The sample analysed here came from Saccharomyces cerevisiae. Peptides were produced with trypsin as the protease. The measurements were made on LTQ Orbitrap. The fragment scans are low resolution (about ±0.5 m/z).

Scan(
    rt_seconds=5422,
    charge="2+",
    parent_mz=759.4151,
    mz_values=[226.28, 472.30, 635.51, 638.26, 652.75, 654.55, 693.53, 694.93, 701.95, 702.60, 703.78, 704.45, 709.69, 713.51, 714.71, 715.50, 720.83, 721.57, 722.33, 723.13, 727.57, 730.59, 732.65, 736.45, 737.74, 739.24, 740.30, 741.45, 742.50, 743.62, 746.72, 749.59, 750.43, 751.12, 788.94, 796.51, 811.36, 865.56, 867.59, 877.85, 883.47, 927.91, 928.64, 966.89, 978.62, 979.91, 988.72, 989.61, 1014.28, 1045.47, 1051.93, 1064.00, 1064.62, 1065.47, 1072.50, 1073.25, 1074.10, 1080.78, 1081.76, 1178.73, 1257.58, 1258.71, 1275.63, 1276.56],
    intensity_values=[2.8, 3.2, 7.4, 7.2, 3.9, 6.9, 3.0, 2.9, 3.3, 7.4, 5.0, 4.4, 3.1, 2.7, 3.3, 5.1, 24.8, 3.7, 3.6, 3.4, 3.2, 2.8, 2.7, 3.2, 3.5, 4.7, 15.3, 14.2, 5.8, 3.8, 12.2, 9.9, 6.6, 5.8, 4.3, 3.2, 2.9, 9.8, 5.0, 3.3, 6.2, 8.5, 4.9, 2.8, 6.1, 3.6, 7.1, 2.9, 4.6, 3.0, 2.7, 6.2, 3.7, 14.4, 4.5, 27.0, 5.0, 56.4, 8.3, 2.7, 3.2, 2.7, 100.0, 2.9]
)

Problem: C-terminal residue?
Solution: Lysine, written K.

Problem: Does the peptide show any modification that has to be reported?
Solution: No, nothing to report.

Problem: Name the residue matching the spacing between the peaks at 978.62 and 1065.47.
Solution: It works out to 86.85, which fits serine (S) (residue mass 87.03).

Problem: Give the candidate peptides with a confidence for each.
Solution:
  NKPLSIDDFDLLK (0.99)

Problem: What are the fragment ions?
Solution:
- 226.28: b2-NH3
- 865.56: y7 or b8-H2O
- 883.47: b8
- 978.62: y8
- 1065.47: y9
- 1178.73: y10
- 1275.63: y11
- 1276.56: y11 13C

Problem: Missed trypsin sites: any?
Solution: Missed sites: 0.

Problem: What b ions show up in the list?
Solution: b8.

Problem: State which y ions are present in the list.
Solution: y8, y9, y10 and y11.